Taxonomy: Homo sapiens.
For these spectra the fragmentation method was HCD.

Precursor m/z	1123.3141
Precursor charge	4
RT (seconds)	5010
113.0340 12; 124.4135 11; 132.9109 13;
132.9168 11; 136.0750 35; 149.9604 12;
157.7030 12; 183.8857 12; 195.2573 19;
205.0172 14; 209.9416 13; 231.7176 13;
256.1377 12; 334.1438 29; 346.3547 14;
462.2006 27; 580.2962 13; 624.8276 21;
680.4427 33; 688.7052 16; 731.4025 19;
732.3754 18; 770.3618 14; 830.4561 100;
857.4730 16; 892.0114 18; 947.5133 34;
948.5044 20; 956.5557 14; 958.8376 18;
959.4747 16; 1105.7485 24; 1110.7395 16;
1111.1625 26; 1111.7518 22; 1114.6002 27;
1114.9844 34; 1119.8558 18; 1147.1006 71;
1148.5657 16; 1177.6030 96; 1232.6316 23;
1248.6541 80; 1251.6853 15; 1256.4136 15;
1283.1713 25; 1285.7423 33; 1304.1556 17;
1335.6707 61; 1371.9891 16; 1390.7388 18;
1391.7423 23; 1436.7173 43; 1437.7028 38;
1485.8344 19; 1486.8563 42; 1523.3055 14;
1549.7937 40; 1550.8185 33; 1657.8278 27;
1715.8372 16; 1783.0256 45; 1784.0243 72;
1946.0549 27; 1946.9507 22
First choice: YRPVNTVPSYPGNTYTDTGLPSYPWILTSPGFPYVYHIR with an M+1 precursor - 0.55
Observed mass: 4489.227 Da (M+1 peak)
Fragment ions: [(947.5133, "y7"), (1248.6541, "y10"), (624.8276, "y10^2+"), (1335.6707, "y11"), (1436.7173, "y12"), (1549.7937, "y13"), (1946.0549, "y16"), (1147.1006, "y19^2+"), (830.4561, "b7"), (1177.6030, "b10"), (580.2962, "b10-H2O^2+"), (136.0750, "imm(Y)")]